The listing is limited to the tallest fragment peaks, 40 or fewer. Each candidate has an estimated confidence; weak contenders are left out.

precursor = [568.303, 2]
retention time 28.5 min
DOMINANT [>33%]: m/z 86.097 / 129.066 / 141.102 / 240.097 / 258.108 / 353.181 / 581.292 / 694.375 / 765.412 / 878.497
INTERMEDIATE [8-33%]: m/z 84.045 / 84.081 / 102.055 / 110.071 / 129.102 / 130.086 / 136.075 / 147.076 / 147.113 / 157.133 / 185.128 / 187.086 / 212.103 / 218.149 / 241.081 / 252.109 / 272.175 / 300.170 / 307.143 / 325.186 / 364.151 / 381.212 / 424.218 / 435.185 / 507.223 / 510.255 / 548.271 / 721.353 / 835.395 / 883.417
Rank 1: EQLAIAEYAK
Certainty: 0.99
Chemical formula: C51H82N12O17
Cleavages seen: 8 of 9
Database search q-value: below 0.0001
Source protein: T-complex protein 1 subunit alpha (NEZAVI_LOCUS8617, A0A9P0HC39)
Order taken from the database: E1-Q2
Ion assignments: E-H2O immonium at 84.05; K-NH3 immonium at 84.08; L/I immonium at 86.10; a1 at 102.06; y1-H2O at 129.10; y1-NH3 at 130.09; Y immonium at 136.08; y1 at 147.11; internal-LA-CO at 157.13; internal-LA at 185.13; y2 at 218.15; b2-H2O at 240.10; b2-NH3 at 241.08; b2 at 258.11; b3-H2O at 353.18; internal-AEY at 364.15; y3 at 381.21; b4-H2O at 424.22; internal-AEYA at 435.19; y4 at 510.26; y5 at 581.29; y6 at 694.38; y7 at 765.41; y8 at 878.50

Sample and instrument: The sample analysed here came from Nezara viridula. Experimental condition: material: salivary glands; sex and stage: mature female; extract: soluble protein extract, trypsin digest. Digest: trypsin. What were the spectra measured on? Q Exactive Plus.